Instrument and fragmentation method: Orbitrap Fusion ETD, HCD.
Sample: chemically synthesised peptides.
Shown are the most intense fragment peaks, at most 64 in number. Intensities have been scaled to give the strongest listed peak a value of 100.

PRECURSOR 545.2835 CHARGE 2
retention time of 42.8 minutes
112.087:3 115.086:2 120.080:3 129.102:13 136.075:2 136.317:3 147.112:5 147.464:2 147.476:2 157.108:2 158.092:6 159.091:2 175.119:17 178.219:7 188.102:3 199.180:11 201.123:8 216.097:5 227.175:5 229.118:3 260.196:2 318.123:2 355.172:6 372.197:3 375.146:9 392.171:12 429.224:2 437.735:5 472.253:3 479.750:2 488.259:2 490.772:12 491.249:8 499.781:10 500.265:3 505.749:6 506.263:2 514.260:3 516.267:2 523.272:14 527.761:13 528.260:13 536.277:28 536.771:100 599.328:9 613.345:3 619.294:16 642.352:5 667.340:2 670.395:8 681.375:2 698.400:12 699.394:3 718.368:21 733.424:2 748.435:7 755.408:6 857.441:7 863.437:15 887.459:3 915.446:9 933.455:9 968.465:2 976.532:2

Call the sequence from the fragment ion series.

The precursor, m/z 545.2835 with charge state 2+, has neutral mass 1088.552 Da.

y ladder, starting at 19.018 for water plus a proton, read from the C-terminus:
y1 175.119: +156.101 = R
y3 392.171: +217.052 = possibly C(+57.02) + G
y4 491.249: +99.078 = V
y5 619.294: +128.045 = Q
y6 718.368: +99.074 = V
From the final y ion to the full peptide (MH+): 371.19 = an unread stretch

b ladder as read from the N-terminus, with a proton (1.007) as the base:
b2 216.097: +215.090 = possibly N + T, or Q + S
b3 372.197: +156.100 = R
b5 599.328: +227.131 = possibly A + R, or L/I + N, or Q + V
b6 698.400: +99.072 = V
b7 755.408: +57.008 = G
b8 915.446: +160.038 = C(+57.02)
Last b ion to whole peptide (MH+, less water): 156.10 = R

From these steps alone: {215.090}RVQVGC[+57.0215]R.

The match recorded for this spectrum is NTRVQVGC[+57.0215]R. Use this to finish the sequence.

- NT: calculated 215.091, observed 215.090
Calculated mass 1088.551 Da; observed 1088.552 Da.

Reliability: 99%
Ions assigned: 112.087 Imm-R-NH3, 157.108 y1-H2O, 158.092 y1-NH3, 175.119 y1, 188.102 a2, 216.097 b2, 318.123 y2-NH3, 355.172 b3-NH3, 372.197 b3, 375.146 y3-NH3, 392.171 y3, 429.224 y7-NH3++, 437.735 y7++, 479.750 y8-NH3++, 488.259 y8++, 491.249 y4, 536.277 parent-H2O++, 536.771 parent-NH3++, 599.328 b5, 619.294 y5, 670.395 a6, 681.375 b6-NH3, 698.400 b6, 699.394 b6 isotope, 718.368 y6, 755.408 b7, 857.441 y7-NH3, 887.459 a8, 915.446 b8